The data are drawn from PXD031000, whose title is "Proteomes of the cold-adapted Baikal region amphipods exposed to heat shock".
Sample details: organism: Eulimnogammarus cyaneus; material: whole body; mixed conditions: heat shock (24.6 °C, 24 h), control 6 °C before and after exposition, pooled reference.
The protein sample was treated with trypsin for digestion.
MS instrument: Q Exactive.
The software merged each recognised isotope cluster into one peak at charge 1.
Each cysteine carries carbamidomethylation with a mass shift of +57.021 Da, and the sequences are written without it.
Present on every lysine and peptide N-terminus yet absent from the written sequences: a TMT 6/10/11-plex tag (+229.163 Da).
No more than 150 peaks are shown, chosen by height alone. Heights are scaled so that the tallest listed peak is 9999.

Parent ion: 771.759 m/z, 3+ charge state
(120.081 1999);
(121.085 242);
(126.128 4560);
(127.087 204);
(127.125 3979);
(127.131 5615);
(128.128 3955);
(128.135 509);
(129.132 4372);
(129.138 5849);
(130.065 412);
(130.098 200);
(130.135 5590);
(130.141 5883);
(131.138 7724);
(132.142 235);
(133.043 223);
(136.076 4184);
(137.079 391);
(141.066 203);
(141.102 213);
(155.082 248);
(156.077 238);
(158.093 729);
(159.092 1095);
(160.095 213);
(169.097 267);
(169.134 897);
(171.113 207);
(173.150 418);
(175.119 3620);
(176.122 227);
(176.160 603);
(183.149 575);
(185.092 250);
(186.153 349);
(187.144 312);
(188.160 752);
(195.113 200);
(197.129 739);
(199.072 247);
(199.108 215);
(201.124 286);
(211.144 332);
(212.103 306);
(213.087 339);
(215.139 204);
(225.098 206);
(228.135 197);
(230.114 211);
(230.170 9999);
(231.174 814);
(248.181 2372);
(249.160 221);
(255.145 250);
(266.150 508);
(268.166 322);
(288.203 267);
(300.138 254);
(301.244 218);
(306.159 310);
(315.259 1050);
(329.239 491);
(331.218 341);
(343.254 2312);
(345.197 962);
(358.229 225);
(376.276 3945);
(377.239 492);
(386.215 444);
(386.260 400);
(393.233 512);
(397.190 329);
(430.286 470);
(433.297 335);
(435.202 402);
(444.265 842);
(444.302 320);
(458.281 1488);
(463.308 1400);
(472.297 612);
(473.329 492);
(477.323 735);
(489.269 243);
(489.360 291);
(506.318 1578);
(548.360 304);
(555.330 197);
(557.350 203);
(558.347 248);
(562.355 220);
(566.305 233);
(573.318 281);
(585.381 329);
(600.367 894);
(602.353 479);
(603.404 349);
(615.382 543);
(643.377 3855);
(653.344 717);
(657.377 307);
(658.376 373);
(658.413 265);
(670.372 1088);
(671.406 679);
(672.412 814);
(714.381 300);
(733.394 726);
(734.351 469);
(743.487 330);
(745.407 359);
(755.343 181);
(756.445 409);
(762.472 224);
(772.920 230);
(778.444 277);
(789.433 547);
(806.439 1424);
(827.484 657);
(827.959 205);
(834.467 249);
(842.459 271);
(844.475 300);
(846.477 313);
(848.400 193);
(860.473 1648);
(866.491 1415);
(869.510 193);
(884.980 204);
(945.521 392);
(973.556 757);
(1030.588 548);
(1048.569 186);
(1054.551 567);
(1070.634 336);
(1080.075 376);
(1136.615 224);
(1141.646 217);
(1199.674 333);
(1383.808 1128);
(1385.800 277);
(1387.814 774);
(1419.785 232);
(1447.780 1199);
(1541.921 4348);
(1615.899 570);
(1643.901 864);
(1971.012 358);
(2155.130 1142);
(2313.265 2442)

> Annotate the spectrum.
- 120.081: immonium F
- 121.085: immonium F+i
- 126.128: reporter ion
- 127.125: reporter ion
- 127.131: reporter ion
- 128.128: reporter ion
- 128.135: reporter ion
- 129.132: reporter ion
- 129.138: reporter ion
- 130.135: reporter ion
- 130.141: reporter ion
- 131.138: reporter ion
- 132.142: reporter ion+i
- 136.076: immonium Y
- 137.079: immonium Y+i
- 230.170: cleaved tag
- 231.174: cleaved tag+i
- 345.197: b1
- 376.276: y1
- 430.286: a2
- 458.281: b2
- 463.308: y2
- 555.330: b3
- 600.367: y3
- 671.406: y4
- 789.433: b5
- 806.439: y12^2
- 834.467: y5
- 842.459: b6-H2O
- 860.473: b6
- 973.556: b7
- 1030.588: y7
- 1136.615: b8
- 2313.265: p

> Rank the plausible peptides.
#1 DIPFSAIYFPVYAHSK, secure, 99%

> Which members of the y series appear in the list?
y1, y2, y3, y4, y5, y7 and y12.

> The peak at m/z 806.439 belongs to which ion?
The ion observed at m/z 806.439 is y12^2. It represents the last 12 residues (SAIYFPVYAHSK), charge 2+.

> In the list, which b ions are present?
b1, b2, b3, b5, b6, b7 and b8.